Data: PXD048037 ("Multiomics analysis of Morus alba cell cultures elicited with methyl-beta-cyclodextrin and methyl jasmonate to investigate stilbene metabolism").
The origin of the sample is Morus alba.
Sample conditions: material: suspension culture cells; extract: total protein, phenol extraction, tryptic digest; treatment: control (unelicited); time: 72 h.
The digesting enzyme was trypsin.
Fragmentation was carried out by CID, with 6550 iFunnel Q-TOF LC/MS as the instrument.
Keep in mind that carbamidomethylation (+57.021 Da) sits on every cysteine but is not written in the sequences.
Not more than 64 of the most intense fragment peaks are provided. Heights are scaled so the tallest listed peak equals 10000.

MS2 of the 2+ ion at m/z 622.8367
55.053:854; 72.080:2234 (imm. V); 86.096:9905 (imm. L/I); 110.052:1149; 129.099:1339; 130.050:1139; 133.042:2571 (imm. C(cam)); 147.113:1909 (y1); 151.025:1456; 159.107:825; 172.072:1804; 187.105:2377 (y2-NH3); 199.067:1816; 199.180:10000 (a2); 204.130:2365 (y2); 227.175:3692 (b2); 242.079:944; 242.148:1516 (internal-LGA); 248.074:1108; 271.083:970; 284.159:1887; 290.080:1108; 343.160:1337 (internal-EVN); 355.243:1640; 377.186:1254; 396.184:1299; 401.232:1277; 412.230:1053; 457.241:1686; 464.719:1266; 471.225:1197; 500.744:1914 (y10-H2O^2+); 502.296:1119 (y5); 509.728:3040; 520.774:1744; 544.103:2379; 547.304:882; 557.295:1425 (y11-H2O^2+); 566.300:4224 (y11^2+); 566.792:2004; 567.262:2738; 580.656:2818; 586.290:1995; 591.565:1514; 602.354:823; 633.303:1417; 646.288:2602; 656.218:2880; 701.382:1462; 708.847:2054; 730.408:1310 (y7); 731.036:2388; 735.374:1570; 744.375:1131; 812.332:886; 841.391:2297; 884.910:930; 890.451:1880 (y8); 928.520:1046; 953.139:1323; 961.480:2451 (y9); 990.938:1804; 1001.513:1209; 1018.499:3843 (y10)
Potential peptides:
#1 LLGACEVNALGK - 0.99
Intensity explained: 44% | Backbone bonds with an ion: 8 of 11 | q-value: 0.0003 | Neutral mass: 1243.659 Da | Residues whose order the peaks leave open: E6-V7, N8-L10